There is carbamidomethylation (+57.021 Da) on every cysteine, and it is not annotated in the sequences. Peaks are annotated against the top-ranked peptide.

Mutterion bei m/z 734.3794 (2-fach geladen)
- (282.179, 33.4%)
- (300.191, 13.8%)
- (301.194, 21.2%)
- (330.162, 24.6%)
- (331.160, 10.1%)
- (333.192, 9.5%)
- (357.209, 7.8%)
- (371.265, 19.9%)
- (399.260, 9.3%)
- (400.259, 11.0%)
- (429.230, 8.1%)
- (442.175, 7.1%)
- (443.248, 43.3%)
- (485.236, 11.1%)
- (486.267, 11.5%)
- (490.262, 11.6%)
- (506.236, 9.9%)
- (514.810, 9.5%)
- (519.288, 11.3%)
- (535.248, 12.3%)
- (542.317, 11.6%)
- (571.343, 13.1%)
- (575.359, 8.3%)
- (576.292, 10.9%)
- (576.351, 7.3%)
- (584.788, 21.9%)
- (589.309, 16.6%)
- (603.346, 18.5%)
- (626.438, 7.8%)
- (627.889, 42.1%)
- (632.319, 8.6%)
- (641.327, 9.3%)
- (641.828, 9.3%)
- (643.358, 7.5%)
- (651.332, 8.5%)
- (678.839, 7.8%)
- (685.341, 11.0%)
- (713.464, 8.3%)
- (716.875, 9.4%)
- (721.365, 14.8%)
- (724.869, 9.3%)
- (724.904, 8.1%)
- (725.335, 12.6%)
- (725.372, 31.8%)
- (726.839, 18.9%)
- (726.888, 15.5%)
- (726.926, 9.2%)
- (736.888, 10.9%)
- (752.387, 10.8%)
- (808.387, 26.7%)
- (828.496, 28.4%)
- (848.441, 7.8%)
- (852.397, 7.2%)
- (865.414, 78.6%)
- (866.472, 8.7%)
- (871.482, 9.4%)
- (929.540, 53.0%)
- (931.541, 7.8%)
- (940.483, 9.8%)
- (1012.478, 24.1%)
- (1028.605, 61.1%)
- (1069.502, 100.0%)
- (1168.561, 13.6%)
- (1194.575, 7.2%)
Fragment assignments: y6 (721.365); y7 (808.387); y8 (865.414); y9 (1012.478); y10 (1069.502); y10²⁺ (535.248); y11 (1168.561); y11²⁺ (584.788); y12²⁺ (641.327); b3 (300.191); b4 (399.260); b6 (603.346); y12-H2O²⁺ (632.319); b3-H2O (282.179); a4 (371.265); precursor-H2O²⁺ (725.372); SLVG internal (357.209); y12²⁺ M+1 (641.828)
Possible peptides:
  VSLVGFGSWSVSSR (99%)
PTMs: none | Elemental formula: C66H102N18O20 | Theoretical neutral mass: 1466.7518 Da | Share of listed intensity explained: 41% | Backbone bonds with an ion: 7 of 13 | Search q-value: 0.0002 | Protein match: DNA-binding protein HU-beta (hupB, A0A1G5JGU9) | Protein positions: 42-55

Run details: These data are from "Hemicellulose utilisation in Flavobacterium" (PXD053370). Material from Flavobacterium sp. F52 was analysed. Sample details: material: whole cells; medium: minimal A medium with glucose. Proteolysis: trypsin. MS used: Orbitrap Fusion.